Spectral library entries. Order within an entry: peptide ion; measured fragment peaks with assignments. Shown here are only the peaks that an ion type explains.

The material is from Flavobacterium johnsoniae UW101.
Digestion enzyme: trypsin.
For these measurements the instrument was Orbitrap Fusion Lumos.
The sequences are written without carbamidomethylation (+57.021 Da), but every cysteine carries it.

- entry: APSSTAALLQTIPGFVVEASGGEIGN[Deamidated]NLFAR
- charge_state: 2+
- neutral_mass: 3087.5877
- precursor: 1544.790
175.117 | 0.064 y1
357.211 | 0.042 internal TAAL
393.222 | 0.044 y3
416.211 | 0.037 a5
426.196 | 0.108 b5-H2O
444.206 | 0.108 b5
487.248 | 0.050 a6
497.232 | 0.135 b6-H2O
506.306 | 0.036 y4
515.243 | 0.323 b6
558.285 | 0.063 a7
568.269 | 0.106 b7-H2O
586.279 | 0.215 b7
603.321 | 0.051 y5-NH3
620.348 | 1.000 y5
671.368 | 0.122 a8
681.352 | 0.126 b8-H2O
699.363 | 0.328 b8
735.374 | 0.107 y6
792.395 | 0.141 y7
794.431 | 0.052 b9-H2O
812.446 | 0.238 b9
905.478 | 0.107 y8
940.504 | 0.087 b10
1023.540 | 0.203 b11-H2O
1041.550 | 0.064 b11
1136.622 | 0.060 b12-H2O
1148.562 | 0.101 y11
1235.592 | 0.107 y12
1306.630 | 0.165 y13
1435.670 | 0.088 y14
1534.740 | 0.109 y15
1633.805 | 0.059 y16
1837.895 | 0.045 y18
1917.933 | 0.046 y19-NH3
1934.945 | 0.711 y19
Confidence: 98%

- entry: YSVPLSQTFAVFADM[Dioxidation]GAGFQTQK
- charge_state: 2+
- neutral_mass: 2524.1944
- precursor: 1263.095
183.148 | 0.445 internal PL-CO
211.143 | 0.376 internal PL
216.096 | 0.122 internal SQ
223.106 | 0.078 a2
230.112 | 0.137 internal QT
233.091 | 0.170 b2-H2O
251.101 | 0.140 b2
257.159 | 0.073 y2-H2O
258.144 | 0.134 y2-NH3
275.170 | 0.100 y2
276.134 | 0.099 internal FQ
280.164 | 0.233 internal PLS-H2O
298.175 | 0.347 internal PLS
299.134 | 0.113 internal SQT-H2O
317.145 | 0.115 internal SQT
320.159 | 0.076 internal TFA
332.159 | 0.160 b3-H2O
376.217 | 0.342 y3
426.233 | 0.312 internal PLSQ
448.220 | 0.077 internal QTFA
486.265 | 0.163 y4-H2O
504.276 | 0.181 y4
527.279 | 0.198 internal PLSQT
651.346 | 0.102 y5
674.352 | 0.116 internal PLSQTF
708.365 | 0.450 y6
779.406 | 0.150 y7
836.420 | 0.271 y8
999.447 | 0.285 y9
1114.478 | 0.317 y10
1185.515 | 0.532 y11
1315.557 | 0.126 y12-NH3
1332.581 | 1.000 y12
1431.651 | 0.299 y13
1432.653 | 0.309 y13 isotope
1502.688 | 0.315 y14
1649.749 | 0.194 y15
Confidence: 90%

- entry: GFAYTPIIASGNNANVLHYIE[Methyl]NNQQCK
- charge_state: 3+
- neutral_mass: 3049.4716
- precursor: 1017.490
177.101 | 0.769 a2
183.148 | 0.920 internal PI-CO
199.107 | 0.151 internal TP
205.096 | 0.880 b2
207.111 | 0.271 internal AY-CO
211.143 | 0.922 internal PI
235.107 | 0.223 internal AY
251.149 | 0.320 internal LH
265.117 | 0.296 internal YT
276.133 | 1.000 b3
307.143 | 0.432 y2
312.191 | 0.140 internal TPI
324.227 | 0.295 internal PII
336.154 | 0.183 internal AYT
395.263 | 0.154 internal PIIA
414.213 | 0.129 internal LHY
417.190 | 0.149 y3-H2O
418.173 | 0.312 y3-NH3
435.199 | 0.162 y3
512.248 | 0.153 a5
540.242 | 0.202 b5
546.229 | 0.132 y4-NH3
677.300 | 0.160 y5
791.344 | 0.299 y6
917.376 | 0.128 y7-NH3
934.398 | 0.472 y7
1047.483 | 0.443 y8
1050.484 | 0.119 y18-NH3^2
1094.505 | 0.162 y19^2
1210.546 | 0.621 y9
1330.574 | 0.184 y10-NH3
1347.602 | 0.599 y10
1443.656 | 0.127 y11-NH3
1460.688 | 0.337 y11
Confidence: 85%